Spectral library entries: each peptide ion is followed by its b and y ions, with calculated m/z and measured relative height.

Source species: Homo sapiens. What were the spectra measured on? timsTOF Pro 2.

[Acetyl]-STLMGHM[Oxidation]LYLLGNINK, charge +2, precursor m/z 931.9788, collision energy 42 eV
mass:374.240 intensity:55 annotation:y3
mass:488.283 intensity:58 annotation:y4
mass:532.244 intensity:67 annotation:b5
mass:545.304 intensity:100 annotation:y5
mass:658.388 intensity:87 annotation:y6
mass:1205.569 intensity:47 annotation:b10
mass:1318.653 intensity:67 annotation:b11
mass:1375.675 intensity:20 annotation:b12
mass:1489.718 intensity:18 annotation:b13

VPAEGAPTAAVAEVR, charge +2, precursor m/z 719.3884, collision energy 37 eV
mass:525.267 intensity:100 annotation:b6
mass:573.336 intensity:59 annotation:y5
mass:644.373 intensity:69 annotation:y6
mass:913.510 intensity:50 annotation:y9
mass:984.547 intensity:95 annotation:y10
mass:1041.569 intensity:37 annotation:y11
mass:1241.648 intensity:40 annotation:y13

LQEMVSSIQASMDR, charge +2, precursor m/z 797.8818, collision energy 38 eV
mass:371.193 intensity:87 annotation:b3
mass:502.233 intensity:75 annotation:b4
mass:508.218 intensity:100 annotation:y4
mass:579.255 intensity:91 annotation:y5
mass:601.301 intensity:91 annotation:b5
mass:688.333 intensity:49 annotation:b6
mass:707.314 intensity:70 annotation:y6
mass:820.398 intensity:67 annotation:y7
mass:994.462 intensity:52 annotation:y9
mass:1093.531 intensity:41 annotation:y10
mass:1353.614 intensity:51 annotation:y12

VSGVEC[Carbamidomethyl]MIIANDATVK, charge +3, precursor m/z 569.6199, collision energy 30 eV
mass:246.181 intensity:13 annotation:y2
mass:343.198 intensity:5 annotation:b4
mass:347.229 intensity:22 annotation:y3
mass:416.232 intensity:20 annotation:y8²⁺
mass:418.266 intensity:19 annotation:y4
mass:472.240 intensity:16 annotation:b5
mass:533.293 intensity:59 annotation:y5
mass:632.271 intensity:38 annotation:b6
mass:647.336 intensity:60 annotation:y6
mass:682.831 intensity:23 annotation:y12²⁺
mass:718.373 intensity:100 annotation:y7
mass:763.311 intensity:16 annotation:b7
mass:831.457 intensity:63 annotation:y8
mass:876.395 intensity:14 annotation:b8
mass:944.541 intensity:23 annotation:y9
mass:989.479 intensity:13 annotation:b9
mass:1075.582 intensity:11 annotation:y10
mass:1235.612 intensity:9 annotation:y11

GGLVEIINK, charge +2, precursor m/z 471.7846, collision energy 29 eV
mass:228.134 intensity:69 annotation:b3
mass:261.156 intensity:5 annotation:y2
mass:327.203 intensity:19 annotation:b4
mass:374.240 intensity:50 annotation:y3
mass:456.245 intensity:29 annotation:b5
mass:487.324 intensity:46 annotation:y4
mass:616.366 intensity:100 annotation:y5
mass:715.435 intensity:59 annotation:y6
mass:828.519 intensity:25 annotation:y7

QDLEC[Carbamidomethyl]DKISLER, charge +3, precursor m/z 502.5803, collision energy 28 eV
mass:430.745 intensity:39 annotation:y7²⁺
mass:504.278 intensity:100 annotation:y4
mass:510.761 intensity:43 annotation:y8²⁺
mass:575.282 intensity:37 annotation:y9²⁺
mass:617.362 intensity:54 annotation:y5
mass:631.824 intensity:41 annotation:y10²⁺
mass:646.250 intensity:29 annotation:b5
mass:689.338 intensity:52 annotation:y11²⁺
mass:745.457 intensity:26 annotation:y6
mass:761.277 intensity:27 annotation:b6
mass:860.484 intensity:18 annotation:y7
mass:1020.514 intensity:16 annotation:y8

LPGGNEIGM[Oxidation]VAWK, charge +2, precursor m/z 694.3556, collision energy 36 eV
mass:268.166 intensity:19 annotation:b3
mass:325.187 intensity:17 annotation:b4
mass:333.192 intensity:66 annotation:y2
mass:404.229 intensity:100 annotation:y3
mass:439.230 intensity:12 annotation:b5
mass:503.298 intensity:32 annotation:y4
mass:568.273 intensity:66 annotation:b6
mass:650.333 intensity:10 annotation:y5
mass:681.357 intensity:29 annotation:b7
mass:707.354 intensity:88 annotation:y6
mass:738.378 intensity:20 annotation:b8
mass:820.439 intensity:59 annotation:y7
mass:885.413 intensity:13 annotation:b9
mass:949.481 intensity:18 annotation:y8
mass:984.482 intensity:11 annotation:b10
mass:1055.519 intensity:18 annotation:b11
mass:1063.524 intensity:17 annotation:y9
mass:1120.546 intensity:12 annotation:y10
mass:1177.567 intensity:24 annotation:y11
mass:1241.598 intensity:16 annotation:b12
mass:1274.620 intensity:15 annotation:y12

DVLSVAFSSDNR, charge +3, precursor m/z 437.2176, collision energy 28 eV
mass:215.103 intensity:43 annotation:b2
mass:289.162 intensity:46 annotation:y2
mass:415.219 intensity:46 annotation:b4
mass:491.221 intensity:33 annotation:y4
mass:514.287 intensity:33 annotation:b5
mass:578.253 intensity:100 annotation:y5
mass:725.321 intensity:31 annotation:y6
mass:796.358 intensity:57 annotation:y7
mass:895.427 intensity:57 annotation:y8

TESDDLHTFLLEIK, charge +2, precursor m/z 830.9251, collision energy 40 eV
mass:433.157 intensity:80 annotation:b4
mass:502.324 intensity:79 annotation:y4
mass:615.408 intensity:88 annotation:y5
mass:661.268 intensity:59 annotation:b6
mass:762.476 intensity:55 annotation:y6
mass:798.326 intensity:45 annotation:b7
mass:863.524 intensity:83 annotation:y7
mass:899.374 intensity:48 annotation:b8
mass:1000.583 intensity:100 annotation:y8
mass:1113.667 intensity:63 annotation:y9
mass:1159.527 intensity:27 annotation:b10
mass:1272.611 intensity:62 annotation:b11
mass:1401.653 intensity:59 annotation:b12
mass:1430.753 intensity:79 annotation:y12

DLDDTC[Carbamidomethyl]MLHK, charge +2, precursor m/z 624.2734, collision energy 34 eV
mass:229.118 intensity:33 annotation:b2
mass:284.172 intensity:100 annotation:y2
mass:344.145 intensity:90 annotation:b3
mass:397.256 intensity:52 annotation:y3
mass:528.296 intensity:48 annotation:y4
mass:560.220 intensity:37 annotation:b5
mass:688.327 intensity:51 annotation:y5
mass:720.250 intensity:26 annotation:b6
mass:789.375 intensity:50 annotation:y6
mass:904.402 intensity:76 annotation:y7
mass:1019.428 intensity:25 annotation:y8
mass:1101.434 intensity:60 annotation:b9

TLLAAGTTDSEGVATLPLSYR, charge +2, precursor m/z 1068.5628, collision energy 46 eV
mass:338.182 intensity:59 annotation:y2
mass:425.214 intensity:43 annotation:y3
mass:527.319 intensity:83 annotation:b6
mass:628.366 intensity:100 annotation:b7
mass:635.351 intensity:80 annotation:y5
mass:748.435 intensity:53 annotation:y6
mass:849.483 intensity:72 annotation:y7
mass:920.520 intensity:50 annotation:y8
mass:931.473 intensity:26 annotation:b10
mass:1019.588 intensity:29 annotation:y9
mass:1060.516 intensity:47 annotation:b11
mass:1076.610 intensity:30 annotation:y10
mass:1205.652 intensity:58 annotation:y11
mass:1292.684 intensity:32 annotation:y12
mass:1388.690 intensity:55 annotation:b15
mass:1508.759 intensity:42 annotation:y14

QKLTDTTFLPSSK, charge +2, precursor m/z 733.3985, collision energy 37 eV
mass:234.145 intensity:27 annotation:y2
mass:257.161 intensity:91 annotation:b2
mass:370.245 intensity:51 annotation:b3
mass:418.230 intensity:93 annotation:y4
mass:471.293 intensity:21 annotation:b4
mass:531.314 intensity:89 annotation:y5
mass:586.320 intensity:100 annotation:b5
mass:779.430 intensity:85 annotation:y7
mass:880.477 intensity:59 annotation:y8
mass:995.504 intensity:98 annotation:y9
mass:1048.567 intensity:58 annotation:b9
mass:1096.552 intensity:42 annotation:y10
mass:1209.636 intensity:59 annotation:y11